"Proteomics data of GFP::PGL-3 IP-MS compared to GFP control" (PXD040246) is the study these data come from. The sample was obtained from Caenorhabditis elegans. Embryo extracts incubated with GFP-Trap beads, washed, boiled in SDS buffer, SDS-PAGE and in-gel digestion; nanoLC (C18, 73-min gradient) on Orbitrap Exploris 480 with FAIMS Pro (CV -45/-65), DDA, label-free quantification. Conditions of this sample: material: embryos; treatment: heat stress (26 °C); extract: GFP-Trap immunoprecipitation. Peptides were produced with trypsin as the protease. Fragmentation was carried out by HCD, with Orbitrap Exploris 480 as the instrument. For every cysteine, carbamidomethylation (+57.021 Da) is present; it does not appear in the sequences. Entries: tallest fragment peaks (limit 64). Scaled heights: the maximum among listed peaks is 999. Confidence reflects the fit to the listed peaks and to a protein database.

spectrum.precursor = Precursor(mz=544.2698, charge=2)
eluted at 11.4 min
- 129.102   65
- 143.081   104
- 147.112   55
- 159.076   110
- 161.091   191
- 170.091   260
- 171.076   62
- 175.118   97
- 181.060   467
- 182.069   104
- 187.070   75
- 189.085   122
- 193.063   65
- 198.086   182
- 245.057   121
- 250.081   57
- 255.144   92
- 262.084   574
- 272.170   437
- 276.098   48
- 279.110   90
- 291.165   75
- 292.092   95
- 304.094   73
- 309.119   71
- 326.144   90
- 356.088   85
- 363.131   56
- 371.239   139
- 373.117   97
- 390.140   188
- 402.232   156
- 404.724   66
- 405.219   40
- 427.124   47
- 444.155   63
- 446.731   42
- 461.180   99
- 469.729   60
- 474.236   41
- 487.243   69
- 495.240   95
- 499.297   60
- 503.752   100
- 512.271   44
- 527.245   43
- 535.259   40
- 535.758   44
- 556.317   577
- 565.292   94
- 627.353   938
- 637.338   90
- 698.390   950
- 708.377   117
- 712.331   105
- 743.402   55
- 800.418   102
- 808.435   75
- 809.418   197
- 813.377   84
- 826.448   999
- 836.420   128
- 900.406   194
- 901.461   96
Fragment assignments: 175.118 = y1; 272.170 = y2; 371.239 = y3; 499.297 = y4; 556.317 = y5; 627.353 = y6; 698.390 = y7; 826.448 = y8; 487.243 = y9++; 262.084 = b2; 390.140 = b3; 461.180 = b4; 255.144 = y2-NH3; 809.418 = y8-NH3; 198.086 = b2-CH4SO; 245.057 = b2-NH3; 326.144 = b3-CH4SO; 373.117 = b3-NH3; 444.155 = b4-NH3; 512.271 = parent-CH4SO++; 535.259 = parent-H2O++; 535.758 = parent-NH3++; 143.081 = AA internal; 276.098 = M[Oxidation]Q internal
Possible identities:
- NM[Oxidation]QAAGQVPR: near certain
Chemical formula: C43H74N16O15S
Theoretical neutral mass: 1086.5240 Da
Precursor error: +0.9 ppm
Share of listed intensity explained: 61%
Protein match: Splicing factor U2AF 65 kDa subunit (uaf-1, P90978)
Protein positions: 156-165
Taxon: Caenorhabditis elegans
Precursor neutral mass: 1086.525 Da
Residues whose order the peaks leave open: none